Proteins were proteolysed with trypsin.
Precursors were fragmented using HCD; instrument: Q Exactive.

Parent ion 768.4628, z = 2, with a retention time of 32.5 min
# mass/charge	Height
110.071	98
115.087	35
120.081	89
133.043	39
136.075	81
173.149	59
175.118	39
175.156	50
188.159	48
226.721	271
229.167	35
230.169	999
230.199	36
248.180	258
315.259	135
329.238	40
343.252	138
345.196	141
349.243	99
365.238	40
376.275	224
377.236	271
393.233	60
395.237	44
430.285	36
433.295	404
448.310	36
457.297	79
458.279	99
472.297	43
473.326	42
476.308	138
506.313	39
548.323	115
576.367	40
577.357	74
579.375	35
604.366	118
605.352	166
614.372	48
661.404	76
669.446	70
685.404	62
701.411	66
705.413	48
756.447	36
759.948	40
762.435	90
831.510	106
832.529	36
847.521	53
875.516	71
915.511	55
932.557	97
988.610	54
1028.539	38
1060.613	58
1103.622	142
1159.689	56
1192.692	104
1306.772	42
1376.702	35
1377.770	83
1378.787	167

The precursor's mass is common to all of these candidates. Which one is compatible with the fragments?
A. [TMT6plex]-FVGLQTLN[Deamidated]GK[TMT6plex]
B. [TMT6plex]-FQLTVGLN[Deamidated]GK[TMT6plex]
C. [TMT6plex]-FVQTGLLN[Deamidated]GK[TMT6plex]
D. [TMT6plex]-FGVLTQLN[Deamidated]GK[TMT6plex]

Option: C; peptide: [TMT6plex]-FVQTGLLN[Deamidated]GK[TMT6plex].

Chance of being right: 99%
Peak identities:
imm F: 120.081
whole tag: 230.169
a1: 349.243
y1: 376.275
b1: 377.236
y2: 433.295
a2: 448.310
b2: 476.308
y3: 548.323
a3: 576.367
b3: 604.366
y4: 661.404
b4: 705.413
prec-17^2: 759.948
b5: 762.435
y6: 831.510
a6: 847.521
b6: 875.516
y7: 932.557
b7: 988.610
y8: 1060.613
b8: 1103.622
y9: 1159.689